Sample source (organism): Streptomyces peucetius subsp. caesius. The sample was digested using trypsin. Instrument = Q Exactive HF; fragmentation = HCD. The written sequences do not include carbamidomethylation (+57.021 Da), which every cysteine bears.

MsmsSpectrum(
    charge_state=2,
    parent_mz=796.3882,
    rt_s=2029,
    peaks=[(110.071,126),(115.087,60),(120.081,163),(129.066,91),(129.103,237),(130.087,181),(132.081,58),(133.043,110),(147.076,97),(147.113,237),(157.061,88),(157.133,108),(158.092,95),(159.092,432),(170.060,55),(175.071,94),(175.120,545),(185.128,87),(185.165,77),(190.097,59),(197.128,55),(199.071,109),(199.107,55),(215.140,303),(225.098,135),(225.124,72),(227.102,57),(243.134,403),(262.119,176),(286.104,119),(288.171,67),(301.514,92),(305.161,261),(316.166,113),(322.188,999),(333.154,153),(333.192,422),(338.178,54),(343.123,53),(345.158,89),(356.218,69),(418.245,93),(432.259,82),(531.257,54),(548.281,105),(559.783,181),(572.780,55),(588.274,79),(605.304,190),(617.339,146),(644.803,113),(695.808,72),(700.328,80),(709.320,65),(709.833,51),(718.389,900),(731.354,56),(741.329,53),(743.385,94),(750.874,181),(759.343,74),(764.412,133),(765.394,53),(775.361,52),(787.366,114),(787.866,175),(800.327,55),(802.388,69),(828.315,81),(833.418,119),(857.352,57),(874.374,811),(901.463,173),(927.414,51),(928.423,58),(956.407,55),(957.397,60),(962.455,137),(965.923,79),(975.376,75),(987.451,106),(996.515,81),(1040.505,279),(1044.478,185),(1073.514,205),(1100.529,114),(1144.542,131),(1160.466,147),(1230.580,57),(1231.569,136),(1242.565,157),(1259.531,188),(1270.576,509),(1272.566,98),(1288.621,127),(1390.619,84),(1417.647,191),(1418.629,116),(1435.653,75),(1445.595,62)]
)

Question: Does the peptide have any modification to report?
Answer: No reportable modification.

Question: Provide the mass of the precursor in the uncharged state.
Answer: Taking the proton mass 1.00728 off the m/z and then multiplying by 2 gives 1590.762 Da.

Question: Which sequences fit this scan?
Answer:
#1 LACEREDLGPEFR [0.90]

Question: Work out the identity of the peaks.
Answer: 120.081 (immonium F), 133.043 (immonium C(cam)), 157.133 (a2), 158.092 (y1-NH3), 175.120 (y1), 185.128 (b2), 199.107 (internal-PE-CO), 227.102 (internal-PE), 305.161 (y2-NH3), 322.188 (y2), 345.158 (b3), 531.257 (y4-NH3), 548.281 (y4), 559.783 (y9^2+), 588.274 (y5-NH3), 605.304 (y5), 695.808 (y11-NH3^2+), 700.328 (b12-H2O^2+), 709.320 (b12^2+), 718.389 (y6), 731.354 (a6), 741.329 (b6-H2O), 759.343 (b6), 787.366 (parent-H2O^2+), 787.866 (parent-NH3^2+), 833.418 (y7), 857.352 (b7-NH3), 874.374 (b7), 962.455 (y8), 987.451 (b8), 1044.478 (b9), 1230.580 (y10-NH3), 1270.576 (b11), 1390.619 (y11-NH3), 1417.647 (b12)
Probably co-isolated: SSEGSAGDHFGQVWK, charge 2, m/z 796.36; its peaks: 147.113 (y1), 175.071 (b2), 333.192 (y2), 432.259 (y3), 617.339 (y5), 764.412 (y6), 828.315 (b9), 901.463 (y7), 975.376 (b10), 1073.514 (y9), 1160.466 (b12), 1259.531 (b13)